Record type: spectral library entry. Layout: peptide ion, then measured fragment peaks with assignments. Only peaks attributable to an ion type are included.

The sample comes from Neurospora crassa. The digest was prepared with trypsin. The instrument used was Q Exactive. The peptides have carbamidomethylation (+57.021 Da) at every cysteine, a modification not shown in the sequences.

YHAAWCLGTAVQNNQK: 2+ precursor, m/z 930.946
> 301.130[1000] "b2"
> 372.168[537] "b3"
> 110.072[259] "immonium H"
> 443.206[210] "b4"
> 273.136[160] "a2"
> 129.103[138] "y1-H2O"
> 959.497[134] "y9"
> 1232.602[102] "y11"
> 614.293[98] "y5-NH3"
> 258.147[97] "y2-NH3"
> 503.262[88] "y4"
> 389.217[81] "y3"
> 730.383[81] "y6"
> 147.114[81] "y1"
> 629.289[71] "b5"
> 136.077[71] "immonium Y"
> 631.324[62] "y5"
> 280.142[57] "int(HAA)"
> 354.165[43] "b3-H2O"
> 486.234[39] "y4-NH3"
Match confidence: very high

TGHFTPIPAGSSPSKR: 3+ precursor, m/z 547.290
> 886.476[1000] "y9"
> 718.387[973] "y7"
> 110.072[899] "immonium H"
> 789.424[646] "y8"
> 544.252[406] "b5"
> 296.136[400] "b3"
> 175.120[393] "y1"
> 443.741[374] "y9++"
> 487.302[339] "y4"
> 141.103[335] "int(PA-CO)"
> 526.242[311] "b5-H2O"
> 321.156[261] "b6++"
> 169.098[256] "int(PA)"
> 574.331[204] "y5"
> 443.204[192] "b4"
> 312.151[190] "b6-H2O++"
> 226.119[184] "int(PAG)"
> 754.388[183] "b7"
> 278.125[166] "b3-H2O"
> 120.082[141] "immonium F"
> 641.302[127] "b6"
> 285.134[125] "int(HF)"
> 313.188[69] "int(PSK)"
> 623.295[61] "b6-H2O"
> 257.140[60] "int(HF-CO)"
> 661.365[56] "y6"
> 342.158[55] "int(GHF)"
> 726.395[53] "a7"
> 339.202[51] "int(IPAG)"
> 516.259[51] "a5"
Match confidence: very high

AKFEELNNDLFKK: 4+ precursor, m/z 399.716
> 120.081[1000] "immonium F"
> 129.103[931] "y1-H2O"
> 147.113[266] "y1"
> 258.182[188] "y2-NH3"
> 130.087[161] "y1-NH3"
> 102.056[134] "immonium E"
> 422.278[120] "y3"
> 200.140[96] "b2"
> 275.208[90] "y2"
> 650.390[71] "y5"
> 764.434[63] "y6"
Match confidence: very high

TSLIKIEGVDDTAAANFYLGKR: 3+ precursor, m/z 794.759
> 1041.579[1000] "y9 13C2"
> 1040.576[924] "y9 13C"
> 456.294[835] "y4-NH3"
> 968.534[830] "y8"
> 175.119[824] "y1"
> 284.161[814] "b3-H2O"
> 1039.572[725] "y9"
> 136.076[702] "immonium Y"
> 897.496[684] "y7"
> 636.387[553] "y5"
> 302.171[479] "b3"
> 783.456[427] "y6"
> 189.088[418] "b2"
> 473.321[313] "y4"
> 120.081[283] "immonium F"
> 1110.605[277] "y10"
> 360.236[276] "y3"
> 201.124[269] "int(SL)"
> 161.092[216] "a2"
> 785.483[215] "b7"
Match confidence: very high